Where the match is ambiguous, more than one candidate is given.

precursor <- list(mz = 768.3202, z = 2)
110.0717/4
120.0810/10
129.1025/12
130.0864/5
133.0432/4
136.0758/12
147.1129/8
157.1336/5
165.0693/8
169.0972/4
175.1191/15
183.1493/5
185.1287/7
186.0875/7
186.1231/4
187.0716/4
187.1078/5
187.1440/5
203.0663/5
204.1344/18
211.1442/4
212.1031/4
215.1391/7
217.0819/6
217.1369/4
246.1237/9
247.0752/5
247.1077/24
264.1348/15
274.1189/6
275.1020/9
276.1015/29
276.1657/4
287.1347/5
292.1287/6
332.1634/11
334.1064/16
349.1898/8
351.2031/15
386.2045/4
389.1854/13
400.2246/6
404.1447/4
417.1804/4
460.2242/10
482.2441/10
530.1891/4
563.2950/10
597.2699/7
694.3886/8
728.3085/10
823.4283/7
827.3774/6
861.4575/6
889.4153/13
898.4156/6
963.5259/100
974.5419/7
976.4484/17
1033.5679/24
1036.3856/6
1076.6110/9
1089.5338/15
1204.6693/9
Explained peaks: [(120.0810, "immonium F"), (129.1025, "y1-H2O"), (130.0864, "y1-NH3"), (133.0432, "immonium C(cam)"), (136.0758, "immonium Y"), (147.1129, "y1"), (186.1231, "y2-H2O"), (187.1078, "y2-NH3"), (204.1344, "y2"), (264.1348, "a2"), (274.1189, "b2-H2O"), (275.1020, "b2-NH3"), (292.1287, "b2"), (351.2031, "y3"), (404.1447, "b3-NH3"), (417.1804, "AVMD internal"), (482.2441, "y4"), (597.2699, "y5"), (728.3085, "y6"), (827.3774, "y7"), (898.4156, "y8"), (1036.3856, "b9-H2O")]
Best candidate: QYEGC(+57.02)AVMDMFGK
Match confidence: almost certain
Modified residues: carbamidomethylation on C5
Error: +0.3 ppm
Explained intensity: 28%
Bonds covered: 9 of 12
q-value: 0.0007
Residues the ladder does not order: Q1-Y2, E3-C5

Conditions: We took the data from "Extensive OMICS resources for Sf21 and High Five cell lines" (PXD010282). The study's record names Spodoptera frugiperda and Trichoplusia ni. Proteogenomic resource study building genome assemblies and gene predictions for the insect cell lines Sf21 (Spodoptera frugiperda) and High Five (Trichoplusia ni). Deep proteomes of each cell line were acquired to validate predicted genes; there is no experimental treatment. Recorded for this sample: strain: Sf21; material: cells; extract: tryptic peptides, high pH reversed-phase prefractionated; method: MaxQuant Andromeda peak list, HCD FTMS. The proteins were cleaved with trypsin. The software merged each recognised isotope cluster into one peak at charge 1.